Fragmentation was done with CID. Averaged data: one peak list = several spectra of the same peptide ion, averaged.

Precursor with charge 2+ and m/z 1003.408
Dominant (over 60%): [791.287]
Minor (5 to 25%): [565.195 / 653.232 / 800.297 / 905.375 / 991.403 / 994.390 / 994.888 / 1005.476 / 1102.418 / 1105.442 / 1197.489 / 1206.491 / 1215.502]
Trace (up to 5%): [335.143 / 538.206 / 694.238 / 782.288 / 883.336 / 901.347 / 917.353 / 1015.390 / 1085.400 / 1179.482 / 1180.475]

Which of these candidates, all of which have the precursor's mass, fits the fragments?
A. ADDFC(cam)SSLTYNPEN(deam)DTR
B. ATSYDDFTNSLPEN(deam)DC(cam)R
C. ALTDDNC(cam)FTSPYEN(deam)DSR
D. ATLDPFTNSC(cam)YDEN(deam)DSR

B
How many b and y ions match? 0 for A, 15 for B, 0 for C and 1 for D.

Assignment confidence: confident, 99%
Assigned peaks:
  335.14 y2
  538.21 b5
  565.20 y4
  653.23 b6
  694.24 y5
  782.29 b7-H2O
  791.29 y6
  800.30 b7
  883.34 b8-H2O
  901.35 b8
  917.35 y15^2
  991.40 y8
  994.39 p-H2O^2
  994.89 p-NH3^2
  1015.39 b9
  1085.40 b10-NH3
  1102.42 b10
  1105.44 y9
  1197.49 b11-H2O
  1206.49 y10
  1215.50 b11